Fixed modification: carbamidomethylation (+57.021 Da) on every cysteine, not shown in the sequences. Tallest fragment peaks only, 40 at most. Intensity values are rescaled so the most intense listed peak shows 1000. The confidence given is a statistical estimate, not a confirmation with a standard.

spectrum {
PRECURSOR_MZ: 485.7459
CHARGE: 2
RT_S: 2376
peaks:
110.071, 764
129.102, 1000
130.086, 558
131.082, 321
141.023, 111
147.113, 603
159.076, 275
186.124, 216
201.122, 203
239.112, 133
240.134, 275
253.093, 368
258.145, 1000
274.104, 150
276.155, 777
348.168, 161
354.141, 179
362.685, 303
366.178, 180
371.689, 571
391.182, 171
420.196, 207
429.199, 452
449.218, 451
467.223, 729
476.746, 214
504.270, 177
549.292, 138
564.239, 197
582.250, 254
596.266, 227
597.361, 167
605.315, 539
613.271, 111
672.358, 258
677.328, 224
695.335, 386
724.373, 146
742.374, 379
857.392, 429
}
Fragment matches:
- y1-H2O, 129.102
- y2-H2O, 258.145
- y2, 276.155
- H immonium, 110.071
- b4, 467.223
- y1, 147.113
- y6²⁺, 371.689
- y1-NH3, 130.086
- y5, 605.315
- y7²⁺, 429.199
- b4-H2O, 449.218
- y7, 857.392
- b6, 695.335
- y6, 742.374
- internal DH, 253.093
- y6-H2O²⁺, 362.685
- b6-H2O, 677.328
- precursor-H2O²⁺, 476.746
- y7-H2O²⁺, 420.196
- a2, 201.122
- b3, 366.178
- internal DHT, 354.141
- y4, 504.270
- y3, 391.182
- b6²⁺, 348.168
- y6-H2O, 724.373
- internal HT, 239.112
Call: IDHTLDEK (prob. 0.99)
Modifications: none
Calculated monoisotopic mass: 969.4767 Da
Matched intensity: 81%
Cleavages seen: 7 of 7
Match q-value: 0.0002
Source protein: Succinate dehydrogenase [ubiquinone] flavoprotein subunit, mitochondrial (SDH1, Q00711)
Protein positions: 621-628
Observed mass: 969.477 Da
Cleavage: one end was not made by the enzyme
Residues the ladder does not order: none

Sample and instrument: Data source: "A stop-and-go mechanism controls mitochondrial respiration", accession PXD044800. Sample from Saccharomyces cerevisiae. Experimental condition: material: mitochondria. Proteins were proteolysed with trypsin. Data were collected on Orbitrap Exploris 480.